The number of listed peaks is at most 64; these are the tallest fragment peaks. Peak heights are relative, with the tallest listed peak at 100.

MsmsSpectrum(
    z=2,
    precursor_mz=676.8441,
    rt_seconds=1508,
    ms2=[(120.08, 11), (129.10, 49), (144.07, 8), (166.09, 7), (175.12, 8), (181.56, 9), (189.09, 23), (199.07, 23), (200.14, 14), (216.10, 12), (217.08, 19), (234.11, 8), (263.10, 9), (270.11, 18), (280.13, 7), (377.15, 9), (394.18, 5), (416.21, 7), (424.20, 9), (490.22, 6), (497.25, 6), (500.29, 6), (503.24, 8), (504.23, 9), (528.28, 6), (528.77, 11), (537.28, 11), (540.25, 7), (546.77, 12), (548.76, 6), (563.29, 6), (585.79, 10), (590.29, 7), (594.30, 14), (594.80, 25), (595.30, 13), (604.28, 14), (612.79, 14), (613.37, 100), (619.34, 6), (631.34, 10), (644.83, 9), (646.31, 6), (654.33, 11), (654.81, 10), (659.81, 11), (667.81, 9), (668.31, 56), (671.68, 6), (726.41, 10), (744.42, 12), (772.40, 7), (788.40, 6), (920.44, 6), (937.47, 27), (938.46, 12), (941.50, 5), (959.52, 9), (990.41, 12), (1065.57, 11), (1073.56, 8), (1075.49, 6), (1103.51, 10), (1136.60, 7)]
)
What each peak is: y(1) at 166.09; y(2) at 280.13; y(3) at 394.18; y(8) at 937.47; y(9) at 1065.57; y(10) at 1136.60; y(11)^2 at 619.34; b(2) at 217.08; b(4) at 416.21; b(5) at 503.24; b(6) at 631.34; b(7) at 744.42; b(9) at 959.52; b(10) at 1073.56; b(10)^2 at 537.28; b(11)^2 at 594.30; y(2)-NH3 at 263.10; y(3)-NH3 at 377.15; y(8)-NH3 at 920.44; b(2)-H2O at 199.07; b(3)-H2O at 270.11; b(7)-H2O at 726.41; b(9)-H2O at 941.50; b(10)-H2O^2 at 528.28; b(10)-NH3^2 at 528.77; b(11)-NH3^2 at 585.79; a(2) at 189.09; immonium F at 120.08
Proposed peptide: DTAKSKLSQNNF
Match confidence: confident
Mods: none
Backbone bonds with an ion: 10 of 11
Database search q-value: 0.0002
Protein's organism: Homo sapiens
Precursor neutral mass: 1351.674 Da
Order not shown by the fragments: S8-Q9

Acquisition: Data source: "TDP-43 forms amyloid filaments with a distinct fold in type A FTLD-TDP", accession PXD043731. The biological material was derived from Homo sapiens. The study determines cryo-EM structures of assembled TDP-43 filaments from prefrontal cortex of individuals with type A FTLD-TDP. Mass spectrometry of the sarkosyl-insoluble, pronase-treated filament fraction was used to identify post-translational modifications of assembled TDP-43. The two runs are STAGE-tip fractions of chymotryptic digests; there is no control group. Sarkosyl-insoluble, pronase-treated TDP-43 filaments dissolved in HFIP, reduced, alkylated, chymotrypsin-digested, STAGE-tip fractionated; nanoLC C18 (HSS T3) on Orbitrap Eclipse, DDA HCD MS2. Digested with chymotrypsin. Mass spectrometer Orbitrap Eclipse, fragmentation HCD.